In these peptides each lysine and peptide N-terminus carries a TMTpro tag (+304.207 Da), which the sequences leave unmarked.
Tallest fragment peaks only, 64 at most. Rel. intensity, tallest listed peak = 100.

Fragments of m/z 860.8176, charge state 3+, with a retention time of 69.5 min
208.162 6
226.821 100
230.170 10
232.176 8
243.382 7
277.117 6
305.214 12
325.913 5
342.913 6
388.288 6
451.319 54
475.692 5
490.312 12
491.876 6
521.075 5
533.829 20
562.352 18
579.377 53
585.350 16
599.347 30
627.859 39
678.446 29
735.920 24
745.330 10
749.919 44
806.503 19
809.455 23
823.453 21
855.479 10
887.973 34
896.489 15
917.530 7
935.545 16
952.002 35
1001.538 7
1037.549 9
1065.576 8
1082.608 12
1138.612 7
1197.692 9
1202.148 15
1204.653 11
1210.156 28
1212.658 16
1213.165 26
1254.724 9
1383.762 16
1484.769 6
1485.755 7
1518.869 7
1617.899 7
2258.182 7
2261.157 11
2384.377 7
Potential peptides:
* QKNSMGPFFEQVQK (confidence 0.99)
Modified residues: only the fixed ones
Elemental formula: C98[13C]21H189N23[15N]6O31S
Monoisotopic mass: 2579.4352 Da
Precursor error: -1.6 ppm
Matched intensity: 55%
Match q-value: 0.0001
Taxon: Bdellovibrio bacteriovorus
Precursor neutral mass: 2579.431 Da
Ion assignments:
208.162 6 ?
226.821 100 ?
230.170 10 ?
232.176 8 ?
243.382 7 ?
277.117 6 int FE
305.214 12 whole tag
325.913 5 ?
342.913 6 ?
388.288 6 ?
451.319 54 y1
475.692 5 ?
490.312 12 b3²⁺
491.876 6 ?
521.075 5 ?
533.829 20 b4²⁺
562.352 18 y2-NH3
579.377 53 y2
585.350 16 ?
599.347 30 b5²⁺
627.859 39 b6²⁺
678.446 29 y3
735.920 24 ?
745.330 10 ?
749.919 44 b8²⁺
806.503 19 y4
809.455 23 ?
823.453 21 b9²⁺
855.479 10 ?
887.973 34 b10²⁺
896.489 15 ?
917.530 7 y5-H2O
935.545 16 y5
952.002 35 b11²⁺
1001.538 7 b12²⁺
1037.549 9 ?
1065.576 8 b13²⁺
1082.608 12 y6
1138.612 7 ?
1197.692 9 b5
1202.148 15 ?
1204.653 11 ?
1210.156 28 ?
1212.658 16 y7-NH3
1213.165 26 ?
1254.724 9 ?
1383.762 16 y9
1484.769 6 ?
1485.755 7 ?
1518.869 7 ?
1617.899 7 ?
2258.182 7 ?
2261.157 11 ?
2384.377 7 ?

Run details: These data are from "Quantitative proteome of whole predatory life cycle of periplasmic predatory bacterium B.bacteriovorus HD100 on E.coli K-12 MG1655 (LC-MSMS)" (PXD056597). The sample was taken from Bdellovibrio bacteriovorus HD100. Peptides were generated by digestion with trypsin. Instrument: Orbitrap Fusion Lumos.